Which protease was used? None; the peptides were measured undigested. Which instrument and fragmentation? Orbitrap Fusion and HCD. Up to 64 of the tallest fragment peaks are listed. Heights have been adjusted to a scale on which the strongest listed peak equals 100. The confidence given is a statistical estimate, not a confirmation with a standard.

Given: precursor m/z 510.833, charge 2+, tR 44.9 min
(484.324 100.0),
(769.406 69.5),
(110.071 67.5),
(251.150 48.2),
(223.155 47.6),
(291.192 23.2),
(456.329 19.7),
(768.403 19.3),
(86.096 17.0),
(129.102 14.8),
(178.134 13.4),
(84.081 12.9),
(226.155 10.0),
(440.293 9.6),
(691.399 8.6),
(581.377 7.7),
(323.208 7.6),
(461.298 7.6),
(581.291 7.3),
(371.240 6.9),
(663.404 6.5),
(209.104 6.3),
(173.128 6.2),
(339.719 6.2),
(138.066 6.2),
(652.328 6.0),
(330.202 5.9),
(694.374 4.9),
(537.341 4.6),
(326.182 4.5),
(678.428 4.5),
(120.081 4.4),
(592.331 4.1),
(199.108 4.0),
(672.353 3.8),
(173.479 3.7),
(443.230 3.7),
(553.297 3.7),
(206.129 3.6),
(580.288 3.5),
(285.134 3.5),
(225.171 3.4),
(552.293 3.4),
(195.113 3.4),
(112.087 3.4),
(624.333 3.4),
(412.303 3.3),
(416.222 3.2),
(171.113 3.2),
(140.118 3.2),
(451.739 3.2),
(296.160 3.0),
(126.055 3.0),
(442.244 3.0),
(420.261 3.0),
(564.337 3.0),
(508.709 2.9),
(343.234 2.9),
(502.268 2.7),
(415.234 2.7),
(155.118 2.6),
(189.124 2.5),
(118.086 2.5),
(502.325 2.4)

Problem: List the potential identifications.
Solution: RLTLPPPKV
Estimated probability: 0.98

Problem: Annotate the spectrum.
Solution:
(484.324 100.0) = b4,
(769.406 69.5) = ?,
(110.071 67.5) = ?,
(251.150 48.2) = ?,
(223.155 47.6) = ?,
(291.192 23.2) = b5^2,
(456.329 19.7) = a4,
(768.403 19.3) = ?,
(86.096 17.0) = imm L/I,
(129.102 14.8) = ?,
(178.134 13.4) = ?,
(84.081 12.9) = imm K-NH3,
(226.155 10.0) = ?,
(440.293 9.6) = ?,
(691.399 8.6) = ?,
(581.377 7.7) = b5,
(323.208 7.6) = internal PPK,
(461.298 7.6) = ?,
(581.291 7.3) = ?,
(371.240 6.9) = b3,
(663.404 6.5) = ?,
(209.104 6.3) = ?,
(173.128 6.2) = ?,
(339.719 6.2) = b6^2,
(138.066 6.2) = ?,
(652.328 6.0) = ?,
(330.202 5.9) = ?,
(694.374 4.9) = ?,
(537.341 4.6) = y5,
(326.182 4.5) = ?,
(678.428 4.5) = b6,
(120.081 4.4) = ?,
(592.331 4.1) = ?,
(199.108 4.0) = ?,
(672.353 3.8) = ?,
(173.479 3.7) = ?,
(443.230 3.7) = ?,
(553.297 3.7) = ?,
(206.129 3.6) = ?,
(580.288 3.5) = ?,
(285.134 3.5) = ?,
(225.171 3.4) = ?,
(552.293 3.4) = ?,
(195.113 3.4) = ?,
(112.087 3.4) = imm R-NH3,
(624.333 3.4) = ?,
(412.303 3.3) = ?,
(416.222 3.2) = ?,
(171.113 3.2) = ?,
(140.118 3.2) = ?,
(451.739 3.2) = ?,
(296.160 3.0) = ?,
(126.055 3.0) = ?,
(442.244 3.0) = ?,
(420.261 3.0) = internal PPPK,
(564.337 3.0) = ?,
(508.709 2.9) = ?,
(343.234 2.9) = y3,
(502.268 2.7) = ?,
(415.234 2.7) = ?,
(155.118 2.6) = ?,
(189.124 2.5) = ?,
(118.086 2.5) = y1,
(502.325 2.4) = ?

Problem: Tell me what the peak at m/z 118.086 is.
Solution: The signal at m/z 118.086 corresponds to y1, namely the last residue (V), charge 1+.

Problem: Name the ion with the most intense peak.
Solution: m/z 484.324 is identified as b4, representing the first 4 residues (RLTL), charge 1+.

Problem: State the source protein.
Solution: Large ribosomal subunit protein mL51 (MRPL51, Q4U2R6), residues 35 to 43.